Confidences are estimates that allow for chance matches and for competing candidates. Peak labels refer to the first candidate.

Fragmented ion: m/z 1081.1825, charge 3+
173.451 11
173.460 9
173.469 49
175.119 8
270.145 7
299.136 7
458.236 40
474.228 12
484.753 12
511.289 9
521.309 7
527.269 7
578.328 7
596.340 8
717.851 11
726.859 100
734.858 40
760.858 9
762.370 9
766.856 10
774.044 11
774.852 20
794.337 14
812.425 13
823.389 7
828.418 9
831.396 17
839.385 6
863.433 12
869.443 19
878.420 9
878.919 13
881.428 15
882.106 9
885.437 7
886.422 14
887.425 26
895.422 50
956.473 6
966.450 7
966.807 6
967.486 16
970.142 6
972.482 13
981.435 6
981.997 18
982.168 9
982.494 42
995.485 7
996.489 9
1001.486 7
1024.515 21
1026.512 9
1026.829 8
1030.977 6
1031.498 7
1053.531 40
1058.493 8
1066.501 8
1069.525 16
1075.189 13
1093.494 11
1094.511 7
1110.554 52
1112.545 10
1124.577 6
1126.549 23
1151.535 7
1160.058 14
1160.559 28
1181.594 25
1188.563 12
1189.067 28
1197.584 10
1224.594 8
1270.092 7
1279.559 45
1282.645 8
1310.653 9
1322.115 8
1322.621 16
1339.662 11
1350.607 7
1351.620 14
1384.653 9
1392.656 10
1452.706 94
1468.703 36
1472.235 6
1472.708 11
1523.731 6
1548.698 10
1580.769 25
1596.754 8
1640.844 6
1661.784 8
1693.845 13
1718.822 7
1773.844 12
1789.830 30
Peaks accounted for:
175.12  y1
270.15  int(P[Oxidation]GV)
299.14  b4
458.24  y4
511.29  int(P[Oxidation]GVLGA)
527.27  y11++
717.85  y16-H2O++
726.86  y16++
762.37  y17++
774.85  b17++
794.34  b9
812.43  y8
831.40  b18++
869.44  y9
886.42  b20-H2O++
895.42  b20++
956.47  y10
982.00  y22++
982.49  y22++ isotope
1030.98  b23++
1053.53  y11
1066.50  b24++
1075.19  parent-H2O+++
1093.49  b12
1110.55  y12
1181.59  y13
1224.59  y27++
1279.56  b14
1282.65  y14
1322.62  y15-NH3
1339.66  y15
1392.66  b32++
1452.71  y16
1523.73  y17
1548.70  b17
1580.77  y18
1661.78  b18
1693.85  y19
1718.82  b19
1789.83  b20
Leading candidate: GPSGP[Oxidation]P[Oxidation]GPDGNKGEP[Oxidation]GVLGAP[Oxidation]GTAGPSGPSGLPGER, 0.30; GPSGPP[Oxidation]GP[Oxidation]DGNKGEP[Oxidation]GVLGAP[Oxidation]GTAGPSGPSGLPGER, 0.30

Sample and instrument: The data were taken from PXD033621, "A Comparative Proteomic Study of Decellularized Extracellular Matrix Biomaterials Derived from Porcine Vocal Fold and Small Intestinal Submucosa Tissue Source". organism=Sus scrofa. Conditions of this sample: material: vocal fold; treatment: decellularized. The sample was digested using trypsin. Analysis was carried out on Orbitrap Fusion.